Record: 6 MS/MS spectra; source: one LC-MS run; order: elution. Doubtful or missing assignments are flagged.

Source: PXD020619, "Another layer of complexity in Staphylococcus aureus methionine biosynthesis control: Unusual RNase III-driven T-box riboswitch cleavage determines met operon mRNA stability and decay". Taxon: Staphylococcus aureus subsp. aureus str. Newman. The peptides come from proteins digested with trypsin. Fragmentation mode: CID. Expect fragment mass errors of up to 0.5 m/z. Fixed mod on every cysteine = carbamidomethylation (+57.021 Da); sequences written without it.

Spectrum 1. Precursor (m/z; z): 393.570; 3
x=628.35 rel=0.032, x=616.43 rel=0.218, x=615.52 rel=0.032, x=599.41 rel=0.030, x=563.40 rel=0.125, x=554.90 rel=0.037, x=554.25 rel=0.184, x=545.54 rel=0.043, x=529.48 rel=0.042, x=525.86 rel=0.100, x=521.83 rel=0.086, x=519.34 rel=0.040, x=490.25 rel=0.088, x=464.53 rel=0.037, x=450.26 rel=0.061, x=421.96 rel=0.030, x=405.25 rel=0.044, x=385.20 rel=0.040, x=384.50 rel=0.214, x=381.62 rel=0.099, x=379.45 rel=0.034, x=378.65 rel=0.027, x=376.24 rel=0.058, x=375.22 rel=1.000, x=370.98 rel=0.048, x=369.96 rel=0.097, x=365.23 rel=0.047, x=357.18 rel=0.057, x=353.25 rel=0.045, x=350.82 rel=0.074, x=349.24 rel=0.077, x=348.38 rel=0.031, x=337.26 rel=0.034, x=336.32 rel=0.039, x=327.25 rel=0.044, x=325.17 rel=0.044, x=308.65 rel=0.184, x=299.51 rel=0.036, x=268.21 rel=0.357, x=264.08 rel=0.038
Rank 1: AGAHIIPNNK[+8.0142]K[+8.0142], 0.99
Order not shown by the fragments: H4-I5, N9-K11
Annotation: 405.25 y3; 519.34 y4; 616.43 y5; 308.65 y5++; 490.25 y8++; 525.86 y9++; 554.25 y10++; 369.96 y10+++; 450.26 b5; 563.40 b6

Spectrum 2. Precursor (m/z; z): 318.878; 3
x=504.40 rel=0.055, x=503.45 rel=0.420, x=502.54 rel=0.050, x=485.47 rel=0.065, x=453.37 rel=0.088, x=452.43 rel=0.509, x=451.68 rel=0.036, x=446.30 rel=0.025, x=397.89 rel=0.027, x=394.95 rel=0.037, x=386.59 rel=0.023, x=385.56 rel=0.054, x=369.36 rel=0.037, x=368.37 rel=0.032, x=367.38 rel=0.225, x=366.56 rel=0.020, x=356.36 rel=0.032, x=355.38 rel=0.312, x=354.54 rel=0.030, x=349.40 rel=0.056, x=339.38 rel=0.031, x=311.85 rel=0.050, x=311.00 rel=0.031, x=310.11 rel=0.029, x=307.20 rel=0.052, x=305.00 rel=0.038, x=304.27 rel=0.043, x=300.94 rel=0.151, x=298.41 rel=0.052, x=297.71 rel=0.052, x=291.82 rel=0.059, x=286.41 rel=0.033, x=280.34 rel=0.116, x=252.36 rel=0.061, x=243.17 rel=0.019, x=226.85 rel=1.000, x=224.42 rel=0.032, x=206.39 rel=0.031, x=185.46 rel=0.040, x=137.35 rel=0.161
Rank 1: R[+10.0083]ISK[+8.0142]PGLR[+10.0083], 0.99
Order not shown by the fragments: R1-I2, L7-R8
Annotation: 298.41 y2; 355.38 y3; 452.43 y4; 226.85 y4++; 280.34 b2; 367.38 b3; 503.45 b4; 300.94 b5++; 349.40 b3-H2O; 339.38 a3; 356.36 y3 13C; 368.37 b3 13C; 453.37 y4 13C; 504.40 b4 13C

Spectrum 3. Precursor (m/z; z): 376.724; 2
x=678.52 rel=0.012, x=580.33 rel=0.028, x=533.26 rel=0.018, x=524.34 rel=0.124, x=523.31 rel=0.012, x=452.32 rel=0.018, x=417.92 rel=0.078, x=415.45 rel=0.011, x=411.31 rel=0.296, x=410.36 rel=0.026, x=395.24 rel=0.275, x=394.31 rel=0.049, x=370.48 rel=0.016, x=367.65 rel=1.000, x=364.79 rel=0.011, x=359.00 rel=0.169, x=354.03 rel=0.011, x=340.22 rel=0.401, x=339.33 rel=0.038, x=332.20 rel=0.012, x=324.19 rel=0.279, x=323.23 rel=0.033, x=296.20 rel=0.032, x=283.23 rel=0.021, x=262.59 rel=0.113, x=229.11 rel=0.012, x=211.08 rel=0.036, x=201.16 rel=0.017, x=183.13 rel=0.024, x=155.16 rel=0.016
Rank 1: EVLAGQK[+8.0142], 0.99
Order not shown by the fragments: E1-V2
Annotation: 155.16 y1; 283.23 y2; 340.22 y3; 411.31 y4; 524.34 y5; 262.59 y5++; 323.23 y3-NH3; 394.31 y4-NH3; 211.08 b2-H2O; 324.19 b3-H2O; 395.24 b4-H2O; 452.32 b5-H2O; 580.33 b6-H2O; 367.65 precursor-H2O++

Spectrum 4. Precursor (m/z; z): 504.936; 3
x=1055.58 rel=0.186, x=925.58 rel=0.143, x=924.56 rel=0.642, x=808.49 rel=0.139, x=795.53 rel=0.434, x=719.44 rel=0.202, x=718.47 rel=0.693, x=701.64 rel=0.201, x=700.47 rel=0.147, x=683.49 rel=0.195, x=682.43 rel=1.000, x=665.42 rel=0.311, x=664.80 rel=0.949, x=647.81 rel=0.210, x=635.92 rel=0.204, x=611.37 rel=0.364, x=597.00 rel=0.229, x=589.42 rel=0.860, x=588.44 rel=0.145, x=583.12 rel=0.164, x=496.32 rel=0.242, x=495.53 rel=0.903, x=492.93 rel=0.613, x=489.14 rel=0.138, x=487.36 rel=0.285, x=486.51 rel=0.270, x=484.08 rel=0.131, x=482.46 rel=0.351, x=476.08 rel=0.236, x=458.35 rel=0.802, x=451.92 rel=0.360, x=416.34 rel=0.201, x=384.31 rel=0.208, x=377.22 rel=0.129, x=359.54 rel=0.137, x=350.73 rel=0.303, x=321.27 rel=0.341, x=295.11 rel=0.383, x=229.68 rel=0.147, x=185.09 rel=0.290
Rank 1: SLR[+10.0083]DEALEMHK[+8.0142]R[+10.0083], 0.99
Order not shown by the fragments: L2-D4
Annotation: 185.09 y1; 321.27 y2; 458.35 y3; 229.68 y3++; 589.42 y4; 718.47 y5; 416.34 y6++; 451.92 y7++; 476.08 y11+++; 482.46 b4; 611.37 b5; 682.43 b6; 795.53 b7; 924.56 b8; 1055.58 b9; 597.00 b10++; 664.80 b11++; 700.47 y5-H2O; 683.49 b6 13C; 719.44 y5 13C; 925.58 b8 13C

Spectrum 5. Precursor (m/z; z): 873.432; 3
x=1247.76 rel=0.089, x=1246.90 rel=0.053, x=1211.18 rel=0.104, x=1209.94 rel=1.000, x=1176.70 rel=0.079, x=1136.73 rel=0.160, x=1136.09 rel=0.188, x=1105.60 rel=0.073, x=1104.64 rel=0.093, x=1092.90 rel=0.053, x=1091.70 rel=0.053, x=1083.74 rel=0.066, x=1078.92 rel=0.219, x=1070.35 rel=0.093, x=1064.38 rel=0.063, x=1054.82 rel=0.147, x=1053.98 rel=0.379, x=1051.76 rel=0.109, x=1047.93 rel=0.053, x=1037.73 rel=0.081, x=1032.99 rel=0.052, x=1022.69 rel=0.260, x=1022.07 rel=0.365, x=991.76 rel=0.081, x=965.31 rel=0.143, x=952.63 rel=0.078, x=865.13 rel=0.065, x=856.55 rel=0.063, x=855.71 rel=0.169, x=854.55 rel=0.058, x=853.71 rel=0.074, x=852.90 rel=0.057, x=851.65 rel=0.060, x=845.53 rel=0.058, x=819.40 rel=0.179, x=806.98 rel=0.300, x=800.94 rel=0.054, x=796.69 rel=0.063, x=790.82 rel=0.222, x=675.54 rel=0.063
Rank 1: SIFDINYEDLEIVDYESHPAIK[+8.0142], 0.90
Order not shown by the fragments: S1-I2, N6-E8, D9-D14, Y15-K22
Annotation: 952.63 y8; 819.40 y14++; 1022.07 y17++; 1078.92 y18++; 1136.09 y19++; 1209.94 y20++; 806.98 y20+++; 965.31 y16++ or b8-NH3

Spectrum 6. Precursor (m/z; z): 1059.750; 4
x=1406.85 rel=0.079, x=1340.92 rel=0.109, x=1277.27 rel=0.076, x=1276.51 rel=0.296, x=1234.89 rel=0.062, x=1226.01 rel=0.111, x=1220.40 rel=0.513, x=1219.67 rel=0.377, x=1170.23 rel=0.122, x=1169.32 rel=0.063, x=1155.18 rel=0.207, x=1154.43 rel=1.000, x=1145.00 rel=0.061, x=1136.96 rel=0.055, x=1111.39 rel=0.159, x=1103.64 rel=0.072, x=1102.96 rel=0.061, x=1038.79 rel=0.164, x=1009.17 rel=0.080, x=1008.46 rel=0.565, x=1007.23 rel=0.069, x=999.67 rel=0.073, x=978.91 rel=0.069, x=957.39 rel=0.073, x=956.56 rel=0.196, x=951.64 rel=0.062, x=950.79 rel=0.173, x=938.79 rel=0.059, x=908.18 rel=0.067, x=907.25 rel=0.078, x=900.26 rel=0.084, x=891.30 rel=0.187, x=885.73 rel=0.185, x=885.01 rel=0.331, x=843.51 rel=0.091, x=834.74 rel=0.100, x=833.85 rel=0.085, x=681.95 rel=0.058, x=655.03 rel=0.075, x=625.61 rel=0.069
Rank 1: EADNTEK[+8.0142]QTVTSLMEIMYEDMPQNLAEQYEIYK[+8.0142]EK[+8.0142], 0.60
Annotation: 885.01 y14++; 950.79 y15++; 1154.43 y18++; 1219.67 y19++; 1276.51 y20++; 1340.92 y21++; 843.51 b15++; 900.26 b16++; 1111.39 b19++; 1169.32 b20++; 1234.89 b21++; 1145.00 y18-H2O++; 956.56 b17-H2O++; 1008.46 b9-NH3 or y16++; 1226.01 b21-NH3++ or b21-H2O++